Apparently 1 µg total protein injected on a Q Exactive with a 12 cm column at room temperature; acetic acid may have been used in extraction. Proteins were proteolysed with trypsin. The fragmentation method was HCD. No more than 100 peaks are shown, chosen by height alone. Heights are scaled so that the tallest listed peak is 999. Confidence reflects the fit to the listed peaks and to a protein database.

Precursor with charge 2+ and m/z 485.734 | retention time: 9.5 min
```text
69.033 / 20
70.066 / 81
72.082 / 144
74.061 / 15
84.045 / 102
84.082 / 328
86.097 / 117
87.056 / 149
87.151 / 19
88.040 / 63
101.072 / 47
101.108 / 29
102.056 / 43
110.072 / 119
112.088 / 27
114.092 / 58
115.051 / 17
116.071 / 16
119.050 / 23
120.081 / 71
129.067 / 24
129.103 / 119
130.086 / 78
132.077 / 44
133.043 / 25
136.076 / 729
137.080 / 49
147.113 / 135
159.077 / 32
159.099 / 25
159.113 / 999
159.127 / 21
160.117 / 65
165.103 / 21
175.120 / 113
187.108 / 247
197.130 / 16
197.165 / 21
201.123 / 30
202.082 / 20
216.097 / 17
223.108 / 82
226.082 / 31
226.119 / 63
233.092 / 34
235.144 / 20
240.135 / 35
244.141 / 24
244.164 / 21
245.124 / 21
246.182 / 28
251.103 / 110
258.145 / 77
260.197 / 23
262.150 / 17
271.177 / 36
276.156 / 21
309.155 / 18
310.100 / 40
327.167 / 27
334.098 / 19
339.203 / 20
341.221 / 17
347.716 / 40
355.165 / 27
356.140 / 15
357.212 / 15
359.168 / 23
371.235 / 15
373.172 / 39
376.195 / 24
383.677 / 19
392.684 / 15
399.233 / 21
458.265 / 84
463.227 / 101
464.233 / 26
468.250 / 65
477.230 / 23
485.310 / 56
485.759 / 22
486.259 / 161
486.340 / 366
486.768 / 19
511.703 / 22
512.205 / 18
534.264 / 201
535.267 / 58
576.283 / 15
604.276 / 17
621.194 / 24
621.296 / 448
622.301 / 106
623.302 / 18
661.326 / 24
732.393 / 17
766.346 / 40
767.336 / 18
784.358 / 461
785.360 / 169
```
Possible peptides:
1. SVYSASNSR, 0.99
Modified residues: none | Theoretical neutral mass: 969.4516 Da | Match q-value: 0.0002 | Neutral mass: 969.453 Da
Annotated peaks: 72.082 (immonium V); 87.056 (immonium N); 112.088 (immonium R-NH3); 136.076 (immonium Y); 137.080 (immonium Y isotope); 159.077 (int SA); 159.113 (a2); 160.117 (a2 isotope); 175.120 (y1); 187.108 (b2); 202.082 (int SN); 223.108 (int YS-CO); 233.092 (int YS-H2O); 244.141 (y2-H2O); 245.124 (y2-NH3); 251.103 (int YS); 262.150 (y2); 359.168 (y3-NH3); 376.195 (y3); 383.677 (y7-H2O^2+); 392.684 (y7^2+); 463.227 (y4); 464.233 (y4 isotope); 534.264 (y5); 535.267 (y5 isotope); 621.296 (y6); 622.301 (y6 isotope); 623.302 (y6 2nd isotope); 766.346 (y7-H2O); 767.336 (y7-NH3); 784.358 (y7); 785.360 (y7 isotope)